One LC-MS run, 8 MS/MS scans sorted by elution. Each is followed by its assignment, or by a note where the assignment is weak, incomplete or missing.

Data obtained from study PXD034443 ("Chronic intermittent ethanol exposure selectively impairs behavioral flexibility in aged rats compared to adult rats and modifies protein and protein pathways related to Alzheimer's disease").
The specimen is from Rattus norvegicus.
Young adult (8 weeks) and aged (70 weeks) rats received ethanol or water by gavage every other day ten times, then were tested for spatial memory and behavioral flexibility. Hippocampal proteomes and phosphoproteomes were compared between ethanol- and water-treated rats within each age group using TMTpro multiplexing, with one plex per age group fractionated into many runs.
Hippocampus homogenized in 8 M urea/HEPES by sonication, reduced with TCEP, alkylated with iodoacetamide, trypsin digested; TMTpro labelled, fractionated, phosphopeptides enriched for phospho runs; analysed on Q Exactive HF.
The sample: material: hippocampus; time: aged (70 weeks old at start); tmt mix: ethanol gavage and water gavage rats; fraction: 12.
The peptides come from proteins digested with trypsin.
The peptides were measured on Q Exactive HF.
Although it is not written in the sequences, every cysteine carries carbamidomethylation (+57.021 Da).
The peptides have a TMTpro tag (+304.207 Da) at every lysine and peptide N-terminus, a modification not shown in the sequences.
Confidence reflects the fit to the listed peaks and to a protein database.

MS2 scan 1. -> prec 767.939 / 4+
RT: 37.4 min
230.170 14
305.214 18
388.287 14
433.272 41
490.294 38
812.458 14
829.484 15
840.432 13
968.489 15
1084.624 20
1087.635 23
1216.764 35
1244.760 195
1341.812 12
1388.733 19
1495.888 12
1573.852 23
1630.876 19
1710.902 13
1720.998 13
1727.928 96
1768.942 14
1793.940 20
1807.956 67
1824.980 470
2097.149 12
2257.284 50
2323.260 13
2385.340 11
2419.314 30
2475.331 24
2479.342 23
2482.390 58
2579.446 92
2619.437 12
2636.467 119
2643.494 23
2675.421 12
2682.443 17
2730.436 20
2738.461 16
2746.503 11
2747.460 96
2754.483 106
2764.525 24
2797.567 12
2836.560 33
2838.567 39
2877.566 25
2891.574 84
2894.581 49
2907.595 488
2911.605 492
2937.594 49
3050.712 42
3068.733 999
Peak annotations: 840.432 [y9] | 968.489 [y10 +Q] | 1573.852 [y16] | 1630.876 [y17 +G] | 1727.928 [y18 +P] | 1824.980 [y19 +P] | 2257.284 [y20 +K] | 2385.340 [y21 +Q] | 2482.390 [y22 +P] | 2579.446 [y23 +P] | 2636.467 [y24 +G] | 433.272 [b1 +Q] | 490.294 [b2 +G] | 812.458 [b5 +PPQ] | 1244.760 [b6 +K] | 1341.812 [b7 +P] | 1495.888 [b9 +PG] | 1720.998 [b12 +PAG] | 2643.494 [b21] | 2797.567 [b23 +PG] | 1388.733 [y14-NH3] | 1710.902 [y18-NH3] | 1807.956 [y19-NH3] | 2619.437 [y24-NH3] | 1216.764 [a6] | 3068.733 [precursor] | 305.214 [cleaved tag]
Likeliest peptide: QGPPQKPPGPAGPIR[+14.0157]QASQAGPGPR
Match confidence: 85%
From protein: Synapsin-1 (Syn1, P09951); Protein positions: 586-610; Neutral mass: 3067.727 Da

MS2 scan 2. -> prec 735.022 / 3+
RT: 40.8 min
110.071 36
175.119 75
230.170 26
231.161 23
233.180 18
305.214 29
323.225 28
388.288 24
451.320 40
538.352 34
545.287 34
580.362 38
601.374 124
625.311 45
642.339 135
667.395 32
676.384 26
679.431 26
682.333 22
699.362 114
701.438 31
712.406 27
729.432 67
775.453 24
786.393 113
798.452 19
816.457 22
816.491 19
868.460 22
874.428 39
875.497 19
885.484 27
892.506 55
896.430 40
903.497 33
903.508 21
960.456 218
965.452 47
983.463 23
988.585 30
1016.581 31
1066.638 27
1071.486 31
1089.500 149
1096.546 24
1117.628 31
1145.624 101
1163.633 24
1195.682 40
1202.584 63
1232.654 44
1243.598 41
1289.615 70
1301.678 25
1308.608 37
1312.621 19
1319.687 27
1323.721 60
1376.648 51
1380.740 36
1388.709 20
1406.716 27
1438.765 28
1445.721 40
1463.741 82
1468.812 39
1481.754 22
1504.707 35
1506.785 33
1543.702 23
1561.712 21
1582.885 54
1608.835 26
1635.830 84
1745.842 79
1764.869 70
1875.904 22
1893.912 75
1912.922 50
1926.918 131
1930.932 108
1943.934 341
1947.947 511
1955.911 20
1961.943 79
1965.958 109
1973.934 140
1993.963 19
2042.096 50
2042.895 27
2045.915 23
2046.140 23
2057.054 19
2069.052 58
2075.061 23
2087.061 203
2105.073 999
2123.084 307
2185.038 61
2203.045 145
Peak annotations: 175.119 [y1 +R] | 545.287 [y4 +PCI] | 642.339 [y5 +P] | 786.393 [y7 +SG] | 960.456 [y9 +SS] | 1089.500 [y10 +E] | 1202.584 [y11 +L] | 1289.615 [y12 +S] | 1376.648 [y13 +S] | 231.161 [b1 2+ +R] | 1243.598 [b8] | 1504.707 [b11 +SSS] | 1561.712 [b12 +G] | 625.311 [y5-NH3] | 1071.486 [y10-H2O] | 601.374 [b3-H3PO4] | 729.432 [b4-H3PO4] | 816.457 [b5-H3PO4] | 896.430 [b5-H2O] | 903.497 [b6-H3PO4] | 983.463 [b6-H2O] | 1016.581 [b7-H3PO4] | 1096.546 [b7-H2O] | 1145.624 [b8-H3PO4] | 1232.654 [b9-H3PO4] | 1312.621 [b9-H2O] | 1319.687 [b10-H3PO4] | 1406.716 [b11-H3PO4] | 1463.741 [b12-H3PO4] | 1543.702 [b12-H2O] | 2203.045 [precursor] | 305.214 [cleaved tag]
Likeliest peptide: RAS[+79.9663]QSSLESSSGPPCIR
Match confidence: 95%
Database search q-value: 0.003; From protein: Regulating synaptic membrane exocytosis protein 1 (Rims1, Q9JIR4); Protein positions: 1598-1614; Neutral mass: 2202.044 Da

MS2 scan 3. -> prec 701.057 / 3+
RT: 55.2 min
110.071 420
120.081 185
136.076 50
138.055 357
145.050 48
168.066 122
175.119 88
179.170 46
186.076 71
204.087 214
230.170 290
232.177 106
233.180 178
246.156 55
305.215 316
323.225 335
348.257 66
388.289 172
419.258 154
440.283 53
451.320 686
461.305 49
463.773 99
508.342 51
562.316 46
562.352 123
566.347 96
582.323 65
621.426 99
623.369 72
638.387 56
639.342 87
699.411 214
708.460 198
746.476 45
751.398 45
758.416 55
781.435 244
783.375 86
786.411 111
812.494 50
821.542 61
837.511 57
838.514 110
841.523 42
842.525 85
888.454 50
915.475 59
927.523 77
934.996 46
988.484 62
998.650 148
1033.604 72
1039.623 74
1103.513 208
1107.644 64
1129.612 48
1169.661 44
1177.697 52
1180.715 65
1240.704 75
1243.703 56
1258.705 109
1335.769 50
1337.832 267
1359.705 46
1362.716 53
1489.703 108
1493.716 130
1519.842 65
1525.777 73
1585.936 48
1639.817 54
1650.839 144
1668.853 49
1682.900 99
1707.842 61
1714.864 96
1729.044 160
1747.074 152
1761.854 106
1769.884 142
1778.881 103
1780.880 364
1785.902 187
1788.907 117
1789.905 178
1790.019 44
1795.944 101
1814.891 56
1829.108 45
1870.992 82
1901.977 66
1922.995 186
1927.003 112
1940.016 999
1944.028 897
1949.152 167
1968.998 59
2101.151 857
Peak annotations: 451.320 [y1 +K] | 566.347 [y2 +D] | 998.650 [y3 +K] | 1519.842 [y7] | 1682.900 [y8 +Y] | 419.258 [b1 +N] | 582.323 [b2 +Y] | 639.342 [b3 +G] | 786.411 [b4 +F] | 988.484 [b5 +W[+15.9949]] | 1103.513 [b6 +D] | 1650.839 [b8 +KD] | 758.416 [a4] | 2101.151 [precursor] | 120.081 [immonium F] | 136.076 [immonium Y] | 305.215 [cleaved tag]
Likeliest peptide: NYGFW[+15.9949]DKDK
Match confidence: 90%
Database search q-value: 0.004; From protein: Hyaluronan and proteoglycan link protein 1 (Hapln1, P03994); Protein positions: 237-245; Neutral mass: 2100.149 Da

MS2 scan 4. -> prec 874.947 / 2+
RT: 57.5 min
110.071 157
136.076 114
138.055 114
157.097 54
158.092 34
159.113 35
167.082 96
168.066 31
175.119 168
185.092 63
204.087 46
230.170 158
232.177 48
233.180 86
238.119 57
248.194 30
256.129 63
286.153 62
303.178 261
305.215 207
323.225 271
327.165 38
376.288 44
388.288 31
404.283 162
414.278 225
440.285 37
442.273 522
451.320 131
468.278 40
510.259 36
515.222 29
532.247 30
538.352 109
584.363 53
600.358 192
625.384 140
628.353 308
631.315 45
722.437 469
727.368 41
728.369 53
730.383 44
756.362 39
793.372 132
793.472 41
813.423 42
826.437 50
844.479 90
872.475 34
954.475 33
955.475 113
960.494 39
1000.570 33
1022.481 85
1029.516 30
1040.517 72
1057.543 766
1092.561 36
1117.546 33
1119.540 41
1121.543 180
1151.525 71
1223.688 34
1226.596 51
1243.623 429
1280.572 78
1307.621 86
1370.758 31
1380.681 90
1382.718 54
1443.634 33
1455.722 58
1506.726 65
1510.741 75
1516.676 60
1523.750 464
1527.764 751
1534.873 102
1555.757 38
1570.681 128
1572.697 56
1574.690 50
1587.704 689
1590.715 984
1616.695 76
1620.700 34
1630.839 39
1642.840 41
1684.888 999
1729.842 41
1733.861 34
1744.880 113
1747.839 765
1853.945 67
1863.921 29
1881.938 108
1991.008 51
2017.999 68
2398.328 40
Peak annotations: 175.119 [y1 +R] | 303.178 [y3 +AG] | 532.247 [y5 +ND] | 631.315 [y6 +V] | 730.383 [y7 +V] | 1121.543 [y10 +PFM[+15.9949]] | 1307.621 [y11 +W] | 442.273 [b1 +H] | 628.353 [b2 +W] | 872.475 [b4 +PF] | 158.092 [y1-NH3] | 286.153 [y3-NH3] | 515.222 [y5-NH3] | 813.423 [y8-CH4SO] | 960.494 [y9-CH4SO] | 1057.543 [y10-CH4SO] | 1243.623 [y11-CH4SO] | 1382.718 [b9-CH4SO] | 414.278 [a1] | 600.358 [a2] | 844.479 [a4] | 110.071 [immonium H] | 305.215 [cleaved tag]
Likeliest peptide: HWPFM[+15.9949]VVNDAGR
Match confidence: 99%
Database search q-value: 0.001; Neutral mass: 1747.879 Da

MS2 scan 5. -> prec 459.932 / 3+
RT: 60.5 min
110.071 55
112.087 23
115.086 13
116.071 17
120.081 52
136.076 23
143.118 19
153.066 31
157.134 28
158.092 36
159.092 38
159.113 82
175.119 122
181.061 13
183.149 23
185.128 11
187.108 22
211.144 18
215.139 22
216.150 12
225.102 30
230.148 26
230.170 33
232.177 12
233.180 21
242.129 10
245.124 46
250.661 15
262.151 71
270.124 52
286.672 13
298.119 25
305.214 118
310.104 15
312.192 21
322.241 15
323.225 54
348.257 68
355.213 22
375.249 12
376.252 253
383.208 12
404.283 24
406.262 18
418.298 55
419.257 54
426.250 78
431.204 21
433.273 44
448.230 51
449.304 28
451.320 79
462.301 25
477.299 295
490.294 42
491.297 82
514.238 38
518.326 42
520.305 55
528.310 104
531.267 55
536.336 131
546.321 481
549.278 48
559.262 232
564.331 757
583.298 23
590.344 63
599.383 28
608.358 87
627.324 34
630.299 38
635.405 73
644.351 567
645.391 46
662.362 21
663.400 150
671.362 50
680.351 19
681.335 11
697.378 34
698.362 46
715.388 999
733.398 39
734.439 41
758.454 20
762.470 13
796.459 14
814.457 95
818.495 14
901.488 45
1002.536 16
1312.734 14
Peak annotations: 175.119 [y1 +R] | 262.151 [y2 +S] | 448.230 [y3 +W] | 531.267 [y4 +T[-18.0106]] | 644.351 [y5 +L] | 715.388 [y6 +A] | 814.457 [y7 +V] | 901.488 [y8 +S] | 1002.536 [y9 +T] | 376.252 [b1 +A] | 477.299 [b2 +T] | 564.331 [b3 +S] | 663.400 [b4 +V] | 734.439 [b5 +A] | 158.092 [y1-NH3] | 245.124 [y2-NH3] | 431.204 [y3-NH3] | 514.238 [y4-NH3] | 627.324 [y5-NH3] | 697.378 [y6-H2O] | 698.362 [y6-NH3] | 546.321 [b3-H2O] | 645.391 [b4-H2O] | 348.257 [a1] | 449.304 [a2] | 536.336 [a3] | 635.405 [a4] | 157.134 [int AL-CO] | 159.113 [int SV-CO] | 185.128 [int AL] | 187.108 [int SV] | 242.129 [int T[-18.0106]W-CO] | 270.124 [int T[-18.0106]W] | 383.208 [int LT[-18.0106]W] | 112.087 [immonium R-NH3] | 159.092 [immonium W] | 305.214 [cleaved tag]
Likeliest peptide: ATSVALT[-18.0106]WSR
Match confidence: 90%
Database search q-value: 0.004; From protein: Contactin-1 (Cntn1, Q63198); Protein positions: 619-628; Neutral mass: 1376.774 Da

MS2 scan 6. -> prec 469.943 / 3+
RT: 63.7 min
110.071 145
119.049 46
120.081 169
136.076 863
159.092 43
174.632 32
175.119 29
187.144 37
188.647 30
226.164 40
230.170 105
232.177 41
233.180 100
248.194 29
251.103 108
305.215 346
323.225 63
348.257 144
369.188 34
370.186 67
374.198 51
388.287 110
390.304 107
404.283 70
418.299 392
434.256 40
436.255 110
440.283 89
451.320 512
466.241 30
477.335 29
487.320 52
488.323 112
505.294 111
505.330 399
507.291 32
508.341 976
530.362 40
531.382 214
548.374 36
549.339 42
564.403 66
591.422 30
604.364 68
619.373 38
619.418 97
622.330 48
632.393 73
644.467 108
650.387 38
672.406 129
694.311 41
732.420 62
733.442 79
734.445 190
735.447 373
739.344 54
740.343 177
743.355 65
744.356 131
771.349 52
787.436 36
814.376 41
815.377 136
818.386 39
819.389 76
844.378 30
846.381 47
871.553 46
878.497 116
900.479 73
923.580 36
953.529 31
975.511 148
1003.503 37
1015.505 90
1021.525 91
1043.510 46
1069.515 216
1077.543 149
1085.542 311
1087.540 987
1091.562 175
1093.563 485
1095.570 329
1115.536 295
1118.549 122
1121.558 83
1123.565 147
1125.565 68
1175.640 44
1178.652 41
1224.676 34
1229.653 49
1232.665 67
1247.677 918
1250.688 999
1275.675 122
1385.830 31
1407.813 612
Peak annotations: 451.320 [y1 +K] | 226.164 [y1 2+] | 508.341 [y2 +G] | 436.255 [b1 +M] | 549.339 [b2 +I] | 650.387 [b3 +T] | 900.479 [b5 +ID[+21.9819]] | 1407.813 [precursor] | 305.215 [cleaved tag]
Likeliest peptide: MITIDGK with a sodium ion in place of a proton (+21.982 Da) (unlocalised)
Match confidence: 35%
Neutral mass: 1406.807 Da

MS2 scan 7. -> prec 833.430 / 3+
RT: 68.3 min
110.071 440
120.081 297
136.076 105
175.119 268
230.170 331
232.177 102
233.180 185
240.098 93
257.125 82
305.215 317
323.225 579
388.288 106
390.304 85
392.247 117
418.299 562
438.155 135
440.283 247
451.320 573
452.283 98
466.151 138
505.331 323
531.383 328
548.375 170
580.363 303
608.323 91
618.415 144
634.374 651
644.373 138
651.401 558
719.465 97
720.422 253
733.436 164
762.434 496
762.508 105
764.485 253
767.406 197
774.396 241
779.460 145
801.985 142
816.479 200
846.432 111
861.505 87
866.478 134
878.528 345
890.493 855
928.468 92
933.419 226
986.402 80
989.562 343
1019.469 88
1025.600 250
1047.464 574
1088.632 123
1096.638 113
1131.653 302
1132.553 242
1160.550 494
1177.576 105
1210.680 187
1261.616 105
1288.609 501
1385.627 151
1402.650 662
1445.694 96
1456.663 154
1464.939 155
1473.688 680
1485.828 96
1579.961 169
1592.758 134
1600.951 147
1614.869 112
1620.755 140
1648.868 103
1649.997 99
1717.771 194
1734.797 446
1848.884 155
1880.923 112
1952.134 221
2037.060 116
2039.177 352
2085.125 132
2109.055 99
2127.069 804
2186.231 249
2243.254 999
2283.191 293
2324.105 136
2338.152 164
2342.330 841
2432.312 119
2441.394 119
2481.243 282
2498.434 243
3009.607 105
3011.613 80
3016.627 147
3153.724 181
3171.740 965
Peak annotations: 451.320 [y1 +K] | 580.363 [y2 +E] | 651.401 [y3 +A] | 764.485 [y4 +L] | 878.528 [y5 +N] | 1025.600 [y6 +F] | 1096.638 [y7 +A] | 1210.680 [y8 +N] | 933.419 [b5] | 1047.464 [b6 +N] | 1160.550 [b7 +L] | 1288.609 [b8 +Q] | 1402.650 [b9 +N] | 1473.688 [b10 +A] | 1620.755 [b11 +F] | 1734.797 [b12 +N] | 634.374 [y3-NH3] | 861.505 [y5-NH3] | 1385.627 [b9-NH3] | 1456.663 [b10-NH3] | 1717.771 [b12-NH3] | 1019.469 [a6] | 1132.553 [a7] | 1445.694 [a10] | 1592.758 [a11] | 110.071 [immonium H] | 120.081 [immonium F] | 136.076 [immonium Y] | 305.215 [cleaved tag]
Likeliest peptide: CN[-17.0265]AHYNLQNAFNLAEK
Match confidence: 55%
Alternatives: CNAHYN[-17.0265]LQNAFNLAEK 15%
Neutral mass: 2497.268 Da

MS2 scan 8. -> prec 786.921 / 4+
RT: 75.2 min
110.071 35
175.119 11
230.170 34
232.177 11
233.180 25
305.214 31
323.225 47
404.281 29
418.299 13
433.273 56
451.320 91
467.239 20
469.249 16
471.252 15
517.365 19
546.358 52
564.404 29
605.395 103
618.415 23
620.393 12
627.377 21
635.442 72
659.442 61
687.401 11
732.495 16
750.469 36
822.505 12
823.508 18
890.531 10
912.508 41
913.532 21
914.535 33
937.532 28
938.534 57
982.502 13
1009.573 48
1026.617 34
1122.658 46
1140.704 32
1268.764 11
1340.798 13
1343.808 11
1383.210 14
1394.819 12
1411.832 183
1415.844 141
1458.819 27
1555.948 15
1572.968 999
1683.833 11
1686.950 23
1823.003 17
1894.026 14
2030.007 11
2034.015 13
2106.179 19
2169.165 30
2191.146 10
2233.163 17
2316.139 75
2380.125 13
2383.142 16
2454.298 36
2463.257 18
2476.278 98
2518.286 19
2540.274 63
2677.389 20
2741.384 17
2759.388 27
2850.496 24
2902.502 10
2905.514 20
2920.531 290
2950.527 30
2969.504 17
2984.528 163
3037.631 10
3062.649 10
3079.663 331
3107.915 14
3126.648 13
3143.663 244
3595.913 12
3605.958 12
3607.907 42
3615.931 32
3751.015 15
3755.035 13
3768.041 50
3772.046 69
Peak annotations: 451.320 [y1 +K] | 605.395 [y3 +PG] | 890.531 [y6 +GLD] | 2741.384 [y22] | 404.281 [b1 +V] | 517.365 [b2 +L] | 618.415 [b3 +T] | 2540.274 [b20] | 2463.257 [y20-CH4SO] | 2677.389 [y22-CH4SO] | 1026.617 [b7-NH3] | 2191.146 [b17-CH4SO] | 2476.278 [b20-CH4SO] | 305.214 [cleaved tag]
Likeliest peptide: VLTPTQVM[+15.9949]NRPSSISWDGLDPGK and a sodium ion in place of a proton (+21.982 Da), position not fixed by the fragments
Match confidence: 25%
Alternatives: VLTPTQVMNRPSSISW[+15.9949]DGLDPGK plus a sodium ion in place of a proton (+21.982 Da), site not determined 15%
Neutral mass: 3143.655 Da